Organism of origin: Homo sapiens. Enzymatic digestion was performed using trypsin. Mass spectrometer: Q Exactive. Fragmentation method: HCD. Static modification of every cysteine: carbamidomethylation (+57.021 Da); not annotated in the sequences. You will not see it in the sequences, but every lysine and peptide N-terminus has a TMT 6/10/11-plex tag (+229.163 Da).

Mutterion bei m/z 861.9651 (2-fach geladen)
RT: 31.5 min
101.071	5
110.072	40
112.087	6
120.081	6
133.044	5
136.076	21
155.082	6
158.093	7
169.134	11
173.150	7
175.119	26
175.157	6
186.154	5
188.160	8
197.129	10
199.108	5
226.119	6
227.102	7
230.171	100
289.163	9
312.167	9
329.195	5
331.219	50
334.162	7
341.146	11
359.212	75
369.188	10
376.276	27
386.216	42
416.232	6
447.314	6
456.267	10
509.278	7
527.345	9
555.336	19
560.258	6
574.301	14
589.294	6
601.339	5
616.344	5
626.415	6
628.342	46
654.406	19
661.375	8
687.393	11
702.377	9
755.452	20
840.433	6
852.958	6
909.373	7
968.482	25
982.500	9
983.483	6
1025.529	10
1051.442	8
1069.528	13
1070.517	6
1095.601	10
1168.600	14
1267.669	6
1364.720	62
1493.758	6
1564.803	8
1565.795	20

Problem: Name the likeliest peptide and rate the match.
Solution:
1. EPVVTPQDLEGPGR: very strong, 99%

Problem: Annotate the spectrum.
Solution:
101.071: imm Q
112.087: imm R-NH3
155.082: internal GP
158.093: y1-NH3
169.134: internal PV-CO
175.119: y1
197.129: internal PV
199.108: internal TP
226.119: internal PQ
230.171: whole tag
312.167: y3-NH3
329.195: y3
331.219: a1
341.146: internal PQD
359.212: b1
369.188: y4-NH3
386.216: y4
456.267: b2
527.345: a3
555.336: b3
628.342: y6
654.406: b4
755.452: b5
852.958: precursor-H2O++
968.482: y9
1069.528: y10
1095.601: b8
1168.600: y11
1267.669: y12
1364.720: y13